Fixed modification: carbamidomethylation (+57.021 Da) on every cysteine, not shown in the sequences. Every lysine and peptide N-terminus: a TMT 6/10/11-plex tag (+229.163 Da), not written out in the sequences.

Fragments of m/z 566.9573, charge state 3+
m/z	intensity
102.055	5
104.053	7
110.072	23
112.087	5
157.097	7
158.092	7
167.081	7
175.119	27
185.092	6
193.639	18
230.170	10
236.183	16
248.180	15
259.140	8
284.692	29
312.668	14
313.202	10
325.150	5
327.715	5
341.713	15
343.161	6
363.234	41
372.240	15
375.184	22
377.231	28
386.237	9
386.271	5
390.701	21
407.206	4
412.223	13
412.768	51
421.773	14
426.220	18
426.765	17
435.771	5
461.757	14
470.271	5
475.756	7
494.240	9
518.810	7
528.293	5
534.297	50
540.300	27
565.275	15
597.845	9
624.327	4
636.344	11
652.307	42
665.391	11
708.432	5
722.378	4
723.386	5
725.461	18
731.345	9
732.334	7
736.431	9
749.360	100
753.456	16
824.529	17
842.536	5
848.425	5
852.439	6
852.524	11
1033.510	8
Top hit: RLS(+79.97)GGAVPSASMTR
Certainty: 0.99
PTMs: phosphorylation on S3 | Formula: C64[13C]4H121N21[15N]O24PS | Precursor mass error: +0.8 ppm | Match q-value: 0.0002 | From protein: Protein NDRG4 (Ndrg4, Q8BTG7) | Protein positions: 296-309 | Precursor neutral mass: 1697.850 Da | Order not shown by the fragments: L2-S3, M12-T13
Peak annotations: 104.05 [imm M] | 112.09 [imm R-NH3] | 157.10 [internal-PS-CO] | 158.09 [y1-NH3] | 167.08 [internal-PS-H2O] | 175.12 [y1] | 185.09 [internal-PS] | 193.64 [b1++] | 230.17 [whole tag] | 259.14 [y2-NH3] | 284.69 [b3-H3PO4++] | 313.20 [b4-H3PO4++] | 341.71 [b5-H3PO4++] | 343.16 [internal-PSAS] | 375.18 [y7++] | 377.23 [b6-H3PO4++] | 386.27 [b1] | 390.70 [b5++] | 407.21 [y3] | 426.22 [b6++] | 426.77 [b7-H3PO4++] | 475.76 [b7++] | 494.24 [y4] | 518.81 [b9-H3PO4++] | 534.30 [p-H3PO4+++] | 565.28 [y5] | 597.85 [b11-H3PO4++] | 652.31 [y6] | 731.35 [y7-H2O] | 732.33 [y7-NH3] | 749.36 [y7] | 753.46 [b6-H3PO4] | 848.43 [y8] | 852.52 [b7-H3PO4] | 1033.51 [y11]

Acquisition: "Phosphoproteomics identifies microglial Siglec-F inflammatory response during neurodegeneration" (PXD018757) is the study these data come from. Taxonomy: Mus musculus. Sample details: method: TMT labelled, phosphopeptide enrichment, LC-MS/MS. Digestion of the proteins employed trypsin. Which fragmentation method? HCD.